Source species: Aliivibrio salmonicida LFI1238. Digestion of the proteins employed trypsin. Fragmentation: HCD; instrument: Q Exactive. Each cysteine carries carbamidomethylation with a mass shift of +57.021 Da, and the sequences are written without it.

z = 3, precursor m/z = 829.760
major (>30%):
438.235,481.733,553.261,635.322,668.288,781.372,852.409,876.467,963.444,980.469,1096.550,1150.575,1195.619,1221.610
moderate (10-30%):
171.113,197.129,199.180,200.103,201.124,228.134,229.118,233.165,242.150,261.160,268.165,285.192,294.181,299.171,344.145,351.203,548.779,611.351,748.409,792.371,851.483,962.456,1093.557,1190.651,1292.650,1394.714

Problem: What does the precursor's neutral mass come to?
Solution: A neutral mass of 2486.258 Da follows from (m/z − 1.00728) × 3.

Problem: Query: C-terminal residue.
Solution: Lysine, written K.

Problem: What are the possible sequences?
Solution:
* KMDLFIQYGVAAGIQALDDSGFK	confident, 99%

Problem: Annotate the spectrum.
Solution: 171.113 is internal VA | 200.103 is internal QA | 201.124 is internal DL-CO | 228.134 is internal GVA | 229.118 is internal DL | 233.165 is internal LF-CO | 242.150 is internal IQ | 261.160 is internal LF | 294.181 is y2 | 299.171 is internal GIQ | 344.145 is internal LDD | 351.203 is y3 | 438.235 is y4 | 481.733 is y9-H2O++ | 548.779 is b9++ | 553.261 is y5 | 635.322 is b5 | 668.288 is y6 | 748.409 is b6 | 781.372 is y7 | 852.409 is y8 | 876.467 is b7 | 962.456 is y9-H2O | 963.444 is y9-NH3 | 980.469 is y9 | 1093.557 is y10 | 1096.550 is b9 | 1150.575 is y11 | 1195.619 is b10 | 1221.610 is y12 | 1292.650 is y13 | 1394.714 is b13

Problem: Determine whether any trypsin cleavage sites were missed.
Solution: missed=1; after K1.

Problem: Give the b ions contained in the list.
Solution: b5, b6, b7, b9, b10 and b13.